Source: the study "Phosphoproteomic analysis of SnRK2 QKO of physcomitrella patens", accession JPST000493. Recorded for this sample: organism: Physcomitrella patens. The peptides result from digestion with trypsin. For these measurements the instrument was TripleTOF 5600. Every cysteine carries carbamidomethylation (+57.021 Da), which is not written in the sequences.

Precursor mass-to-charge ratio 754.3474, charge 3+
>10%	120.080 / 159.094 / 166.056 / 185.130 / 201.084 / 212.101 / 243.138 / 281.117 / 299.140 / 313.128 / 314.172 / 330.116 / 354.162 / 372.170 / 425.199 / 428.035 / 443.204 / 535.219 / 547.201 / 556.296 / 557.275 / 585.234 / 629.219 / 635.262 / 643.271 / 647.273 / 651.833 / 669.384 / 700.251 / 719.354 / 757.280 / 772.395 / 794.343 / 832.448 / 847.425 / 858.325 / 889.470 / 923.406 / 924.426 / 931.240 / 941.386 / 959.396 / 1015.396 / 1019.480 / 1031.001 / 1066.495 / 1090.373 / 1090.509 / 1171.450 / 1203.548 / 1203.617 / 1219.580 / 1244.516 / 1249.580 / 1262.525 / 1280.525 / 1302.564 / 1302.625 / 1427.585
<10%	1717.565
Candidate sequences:
#1 IAEELIYGAENVTTGASNDFM[Oxidation] (confidence 99%)
Mods: oxidation on M21
Molecular formula: C97H149N23O37S
Calculated mass: 2260.0205 Da
Precursor error: -0.1 ppm
Explained intensity: 44%
Bonds covered: 12 of 20
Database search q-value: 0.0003
Specificity: one end was not made by the enzyme
Stretches of unproven order: I1-A2, E4-L5, A9-V12, S17-F20
Peak identities:
166.06  y1
629.22  y5
700.25  y6
757.28  y7
858.33  y8
959.40  y9
185.13  b2
314.17  b3
556.30  b5
669.38  b6
832.45  b7
889.47  b8
425.20  b4-H2O
120.08  imm(F)